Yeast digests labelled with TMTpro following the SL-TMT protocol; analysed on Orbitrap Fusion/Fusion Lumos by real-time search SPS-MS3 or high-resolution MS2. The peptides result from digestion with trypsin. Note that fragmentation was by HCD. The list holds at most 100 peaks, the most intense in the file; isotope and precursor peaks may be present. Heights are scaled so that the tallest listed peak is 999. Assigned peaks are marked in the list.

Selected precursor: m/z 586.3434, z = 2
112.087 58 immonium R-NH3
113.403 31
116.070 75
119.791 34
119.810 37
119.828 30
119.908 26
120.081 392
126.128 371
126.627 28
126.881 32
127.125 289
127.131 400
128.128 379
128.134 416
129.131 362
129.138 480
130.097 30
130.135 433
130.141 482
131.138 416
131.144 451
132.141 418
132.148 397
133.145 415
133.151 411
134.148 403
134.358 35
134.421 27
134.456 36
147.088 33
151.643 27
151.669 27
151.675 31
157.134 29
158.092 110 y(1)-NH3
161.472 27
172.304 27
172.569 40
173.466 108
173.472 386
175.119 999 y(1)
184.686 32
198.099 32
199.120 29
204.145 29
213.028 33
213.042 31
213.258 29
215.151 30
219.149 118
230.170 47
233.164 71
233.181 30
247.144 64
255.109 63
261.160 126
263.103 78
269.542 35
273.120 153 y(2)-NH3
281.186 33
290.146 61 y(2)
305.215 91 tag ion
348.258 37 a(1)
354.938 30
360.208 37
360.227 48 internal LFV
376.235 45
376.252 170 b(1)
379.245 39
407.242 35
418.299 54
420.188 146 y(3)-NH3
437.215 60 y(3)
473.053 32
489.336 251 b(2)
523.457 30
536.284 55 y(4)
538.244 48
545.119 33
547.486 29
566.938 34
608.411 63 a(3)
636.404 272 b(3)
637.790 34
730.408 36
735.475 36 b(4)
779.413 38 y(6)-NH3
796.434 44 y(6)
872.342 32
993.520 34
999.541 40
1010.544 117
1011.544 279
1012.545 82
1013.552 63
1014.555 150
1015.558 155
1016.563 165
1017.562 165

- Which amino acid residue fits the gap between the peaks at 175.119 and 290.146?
  The residue matching the gap of 115.027 is aspartate (D), residue mass 115.027.

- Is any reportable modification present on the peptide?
  Yes, report an iTRAQ 8-plex tag on the N-terminus.

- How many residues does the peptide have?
  Its length is 7 residues.

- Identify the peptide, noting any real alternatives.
  [+304.2054]-ALFVFDR
ID confidence: 0.99

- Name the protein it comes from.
  Ribosome quality control complex subunit 1 (RQC1, Q05468), residues 395 to 401.